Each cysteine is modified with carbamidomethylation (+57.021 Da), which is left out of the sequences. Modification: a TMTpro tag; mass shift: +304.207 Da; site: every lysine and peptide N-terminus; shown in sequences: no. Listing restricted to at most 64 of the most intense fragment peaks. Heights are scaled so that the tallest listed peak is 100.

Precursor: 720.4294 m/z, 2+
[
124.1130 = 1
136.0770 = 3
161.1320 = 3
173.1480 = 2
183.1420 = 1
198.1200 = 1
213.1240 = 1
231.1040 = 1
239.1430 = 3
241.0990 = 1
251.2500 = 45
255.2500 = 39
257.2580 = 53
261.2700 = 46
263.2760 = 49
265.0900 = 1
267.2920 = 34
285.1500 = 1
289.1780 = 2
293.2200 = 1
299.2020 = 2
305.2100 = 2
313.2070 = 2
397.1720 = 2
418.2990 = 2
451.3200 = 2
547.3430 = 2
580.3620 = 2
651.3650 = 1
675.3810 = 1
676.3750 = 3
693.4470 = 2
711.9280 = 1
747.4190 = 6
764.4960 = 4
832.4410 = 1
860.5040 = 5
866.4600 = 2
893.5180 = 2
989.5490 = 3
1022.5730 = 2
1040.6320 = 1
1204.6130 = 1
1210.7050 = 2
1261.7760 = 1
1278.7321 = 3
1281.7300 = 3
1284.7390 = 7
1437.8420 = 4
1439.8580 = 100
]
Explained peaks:
1439.8580	prec+
747.4190	b4+
860.5040	b5+
989.5490	b6+
676.3750	b3+
693.4470	y3+
547.3430	b2+
893.5180	y5+
451.3200	y1+
1022.5730	y6+
580.3620	y2+
418.2990	b1+
711.9280	prec-NH3++
Peptide call: IEEAIEK, probability 85%
Modified residues: only the fixed ones; Monoisotopic mass: 1438.8528 Da; Precursor error: -6.0 ppm; Matched intensity: 29%; Cleavages seen: 6 of 6; Specificity: one end was not made by the enzyme; Residues whose order the peaks leave open: none

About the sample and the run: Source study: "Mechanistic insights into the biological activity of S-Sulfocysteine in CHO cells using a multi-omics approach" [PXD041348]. The sample under study is from Cricetulus griseus. Sample details: run type: fraction series; strain: CHO-K1 GS; material: cells; extract: tryptic peptides, high pH reversed-phase fraction; fraction: fraction 1. enzyme=trypsin. The instrument used was timsTOF Pro.